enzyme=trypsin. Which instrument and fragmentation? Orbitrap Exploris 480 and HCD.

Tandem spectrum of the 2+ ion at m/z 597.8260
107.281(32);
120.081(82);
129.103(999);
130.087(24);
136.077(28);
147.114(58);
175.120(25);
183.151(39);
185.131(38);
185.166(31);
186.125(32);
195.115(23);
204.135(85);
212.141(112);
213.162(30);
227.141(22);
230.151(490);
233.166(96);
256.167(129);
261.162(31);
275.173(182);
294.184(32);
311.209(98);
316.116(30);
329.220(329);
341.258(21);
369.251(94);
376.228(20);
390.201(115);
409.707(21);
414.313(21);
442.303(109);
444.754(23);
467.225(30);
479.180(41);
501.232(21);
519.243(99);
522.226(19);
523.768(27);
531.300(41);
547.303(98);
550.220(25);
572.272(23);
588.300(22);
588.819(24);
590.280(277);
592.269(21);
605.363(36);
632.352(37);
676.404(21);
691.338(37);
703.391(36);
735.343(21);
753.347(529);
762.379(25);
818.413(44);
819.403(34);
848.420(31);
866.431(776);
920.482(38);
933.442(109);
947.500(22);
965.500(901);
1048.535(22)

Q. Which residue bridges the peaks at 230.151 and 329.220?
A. Taking the difference yields 99.069, in agreement with valine (V), residue mass 99.068.

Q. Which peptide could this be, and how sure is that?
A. TKVLYAEDAGK - 0.99

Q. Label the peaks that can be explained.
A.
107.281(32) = none;
120.081(82) = none;
129.103(999) = y1-H2O;
130.087(24) = y1-NH3;
136.077(28) = immonium Y;
147.114(58) = y1;
175.120(25) = none;
183.151(39) = none;
185.131(38) = none;
185.166(31) = int VL-CO;
186.125(32) = y2-H2O;
195.115(23) = none;
204.135(85) = y2;
212.141(112) = b2-H2O;
213.162(30) = int VL;
227.141(22) = none;
230.151(490) = b2;
233.166(96) = none;
256.167(129) = none;
261.162(31) = none;
275.173(182) = y3;
294.184(32) = b5-H2O^2+;
311.209(98) = b3-H2O;
316.116(30) = int AED;
329.220(329) = b3;
341.258(21) = int KVL;
369.251(94) = none;
376.228(20) = int VLY;
390.201(115) = y4;
409.707(21) = none;
414.313(21) = a4;
442.303(109) = b4;
444.754(23) = none;
467.225(30) = none;
479.180(41) = int YAED;
501.232(21) = y5-H2O;
519.243(99) = y5;
522.226(19) = none;
523.768(27) = none;
531.300(41) = none;
547.303(98) = y10^2+;
550.220(25) = none;
572.272(23) = y6-H2O;
588.300(22) = none;
588.819(24) = p-H2O^2+;
590.280(277) = y6;
592.269(21) = none;
605.363(36) = b5;
632.352(37) = none;
676.404(21) = b6;
691.338(37) = none;
703.391(36) = none;
735.343(21) = none;
753.347(529) = y7;
762.379(25) = none;
818.413(44) = none;
819.403(34) = none;
848.420(31) = y8-H2O;
866.431(776) = y8;
920.482(38) = b8;
933.442(109) = none;
947.500(22) = none;
965.500(901) = y9;
1048.535(22) = b10

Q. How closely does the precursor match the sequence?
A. Using the theoretical m/z of 597.8219, one obtains an error of +6.9 ppm.

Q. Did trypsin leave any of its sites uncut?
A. Missed cleavage count: 1; located after K2.

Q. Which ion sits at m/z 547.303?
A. m/z 547.303 = y10^2+; the last 10 residues (KVLYAEDAGK), charge 2+.

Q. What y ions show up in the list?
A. y1, y2, y3, y4, y5, y6, y7, y8, y9 and y10.